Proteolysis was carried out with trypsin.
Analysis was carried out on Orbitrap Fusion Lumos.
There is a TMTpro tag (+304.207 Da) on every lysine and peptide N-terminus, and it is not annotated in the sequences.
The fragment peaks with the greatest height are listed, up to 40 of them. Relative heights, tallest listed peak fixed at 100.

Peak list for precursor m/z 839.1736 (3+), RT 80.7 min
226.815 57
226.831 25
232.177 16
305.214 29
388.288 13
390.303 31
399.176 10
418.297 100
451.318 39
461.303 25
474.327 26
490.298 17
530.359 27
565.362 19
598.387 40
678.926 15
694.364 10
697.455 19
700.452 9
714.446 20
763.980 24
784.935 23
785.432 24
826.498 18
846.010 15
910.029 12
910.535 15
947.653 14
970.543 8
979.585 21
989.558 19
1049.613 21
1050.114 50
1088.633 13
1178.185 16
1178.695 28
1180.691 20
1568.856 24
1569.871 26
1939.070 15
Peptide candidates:
1. IPKPPSQAVYEVFK [high]
Mods: only the fixed ones; Elemental formula: C101[13C]21H194N20[15N]6O29; Error: -1.7 ppm; Matched intensity: 66%; Bond coverage: 9 of 13; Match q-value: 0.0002; Order not fixed by the main ion series: P2-K3, P4-Q7
Labelled peaks: 305.214 [tag ion] | 390.303 [a1] | 418.297 [b1] | 451.318 [y1] | 474.327 [b3^2] | 530.359 [internal PK] | 598.387 [y2] | 678.926 [b7^2] | 697.455 [y3] | 714.446 [b8^2] | 763.980 [b9^2] | 784.935 [y11^2] | 785.432 [y11^2 iso1] | 826.498 [y4] | 910.029 [b11^2] | 910.535 [b11^2 iso1] | 947.653 [b3] | 989.558 [y5] | 1049.613 [y13^2] | 1050.114 [y13^2 iso1] | 1088.633 [y6] | 1568.856 [y11] | 1569.871 [y11 iso1]